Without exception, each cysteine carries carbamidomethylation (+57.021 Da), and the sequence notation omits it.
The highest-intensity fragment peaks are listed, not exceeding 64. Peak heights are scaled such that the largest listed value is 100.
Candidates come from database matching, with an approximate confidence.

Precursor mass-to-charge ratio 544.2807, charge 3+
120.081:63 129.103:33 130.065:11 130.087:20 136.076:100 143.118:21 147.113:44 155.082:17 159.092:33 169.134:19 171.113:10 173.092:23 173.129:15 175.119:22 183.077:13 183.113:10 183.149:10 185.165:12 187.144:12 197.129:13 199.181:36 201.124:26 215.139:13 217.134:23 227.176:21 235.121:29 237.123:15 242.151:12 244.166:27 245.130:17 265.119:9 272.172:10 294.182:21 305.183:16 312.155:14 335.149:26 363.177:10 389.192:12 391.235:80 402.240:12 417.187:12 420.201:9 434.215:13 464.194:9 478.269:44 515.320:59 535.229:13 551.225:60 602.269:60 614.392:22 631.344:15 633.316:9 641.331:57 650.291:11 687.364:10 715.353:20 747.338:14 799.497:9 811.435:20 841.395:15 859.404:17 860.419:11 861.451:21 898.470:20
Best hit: EAPHQGLSGLYSPFK
How sure: 99%
Mods: none | Formula: C75H111N19O22 | Calculated mass: 1629.8151 Da | Bonds covered: 7 of 14 | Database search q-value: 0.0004 | Precursor neutral mass: 1629.820 Da | Order not fixed by the main ion series: E1-L7, G9-L10
Fragment annotation: 120.081: imm F | 129.103: y1-18 | 130.087: y1-17 | 136.076: imm Y | 143.118: GL-28 internal | 147.113: y1 | 171.113: GL internal | 173.092: a2 | 173.129: LS-28 internal | 183.077: b2-18 | 183.113: LS-18 internal | 201.124: LS internal | 217.134: PF-28 internal | 235.121: PH internal | 245.130: PF internal | 294.182: y2 | 363.177: PHQ internal | 391.235: y3 | 417.187: b4-18 | 420.201: PHQG internal | 434.215: APHQ internal | 478.269: y4 | 602.269: b6-18 | 641.331: y5 | 715.353: b7-18 | 811.435: y7 | 859.404: b9-18 | 898.470: y8

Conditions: Apparently 1 µg total protein injected on a Q Exactive with a 12 cm column at room temperature; acetic acid may have been used in extraction. Proteins were cut into peptides with trypsin. Ions fragmented via HCD.